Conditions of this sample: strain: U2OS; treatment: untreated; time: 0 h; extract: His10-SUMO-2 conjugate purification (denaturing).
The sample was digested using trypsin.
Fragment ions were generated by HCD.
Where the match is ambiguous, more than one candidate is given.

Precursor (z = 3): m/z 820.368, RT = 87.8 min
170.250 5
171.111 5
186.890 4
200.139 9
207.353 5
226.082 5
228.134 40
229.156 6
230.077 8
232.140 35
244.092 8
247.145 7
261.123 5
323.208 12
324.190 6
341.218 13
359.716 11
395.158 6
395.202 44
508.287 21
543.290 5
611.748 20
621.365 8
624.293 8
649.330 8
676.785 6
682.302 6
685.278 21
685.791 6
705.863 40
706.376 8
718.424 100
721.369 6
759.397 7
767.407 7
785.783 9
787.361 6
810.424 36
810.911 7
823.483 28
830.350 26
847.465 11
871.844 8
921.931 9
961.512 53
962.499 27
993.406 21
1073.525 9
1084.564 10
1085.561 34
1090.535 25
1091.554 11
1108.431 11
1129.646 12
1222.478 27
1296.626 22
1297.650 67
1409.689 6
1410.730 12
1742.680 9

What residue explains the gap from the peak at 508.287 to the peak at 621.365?
Subtraction gives 113.078, which matches the residue mass of leucine or isoleucine (L/I) (113.084).

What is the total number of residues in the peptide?
It contains 19 residues.

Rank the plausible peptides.
1) M[+15.9949]YRDTFYDNFENEPILYGR [99%]

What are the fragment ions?
718.424 y6, 961.512 y8, 395.202 y3, 232.140 y2, 1222.478 b9, 830.350 b6, 1090.535 y9, 993.406 b7, 508.287 y4, 685.278 b10(2+), 611.748 b9(2+), 359.716 y6(2+), 847.465 y7, 1108.431 b8, 1073.525 y9-NH3, 230.077 DN internal, 244.092 EN internal, 621.365 y5, 226.082 EN-H2O internal

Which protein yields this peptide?
DNA dC->dU-editing enzyme APOBEC-3D (APOBEC3D, Q96AK3), residues 12 to 30 (not unique: other genes encoding it, 1).